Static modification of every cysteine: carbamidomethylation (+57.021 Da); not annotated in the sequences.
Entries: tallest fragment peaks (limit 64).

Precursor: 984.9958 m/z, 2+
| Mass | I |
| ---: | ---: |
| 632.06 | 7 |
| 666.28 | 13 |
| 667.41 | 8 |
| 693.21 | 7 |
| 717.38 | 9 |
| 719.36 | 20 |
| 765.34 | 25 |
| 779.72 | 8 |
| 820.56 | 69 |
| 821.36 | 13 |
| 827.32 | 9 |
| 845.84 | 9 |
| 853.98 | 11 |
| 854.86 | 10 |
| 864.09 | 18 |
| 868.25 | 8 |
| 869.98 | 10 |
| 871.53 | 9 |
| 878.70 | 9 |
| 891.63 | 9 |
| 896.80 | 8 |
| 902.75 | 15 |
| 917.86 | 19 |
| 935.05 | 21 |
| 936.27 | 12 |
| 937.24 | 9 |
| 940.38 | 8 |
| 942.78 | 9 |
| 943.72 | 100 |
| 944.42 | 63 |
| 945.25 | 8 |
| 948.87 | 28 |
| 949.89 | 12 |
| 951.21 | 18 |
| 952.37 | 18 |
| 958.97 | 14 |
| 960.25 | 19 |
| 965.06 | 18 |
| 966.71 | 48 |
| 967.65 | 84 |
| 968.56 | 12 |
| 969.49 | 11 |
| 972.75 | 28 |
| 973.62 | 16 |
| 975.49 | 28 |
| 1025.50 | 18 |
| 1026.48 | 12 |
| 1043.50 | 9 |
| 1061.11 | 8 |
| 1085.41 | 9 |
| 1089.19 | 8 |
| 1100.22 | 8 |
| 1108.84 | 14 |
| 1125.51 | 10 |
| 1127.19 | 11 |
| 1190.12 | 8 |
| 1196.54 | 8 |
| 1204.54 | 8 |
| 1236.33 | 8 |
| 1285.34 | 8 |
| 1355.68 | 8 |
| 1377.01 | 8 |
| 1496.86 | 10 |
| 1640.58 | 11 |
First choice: ELSPSSDEVFIVTSSLMK
Chance of being right: 90%
Other contenders: none found
Mods: none
Precursor error: +0.5 ppm
Bond coverage: 5 of 17
Order not fixed by the main ion series: E1-L2, P4-V9, F10-I11, T13-K18
Fragment matches: y15++ at 820.56; b9 at 944.42; y7 at 765.34; y16++ at 864.09; y9 at 1025.50; y6 at 666.28; y9 M+1 at 1026.48; b8-H2O at 827.32; b9 M+1 at 945.25; b12-H2O at 1285.34; b11 at 1204.54

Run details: Cleavage enzyme: trypsin. Which fragmentation method? CID. Fragment m/z values are accurate only to about 0.5.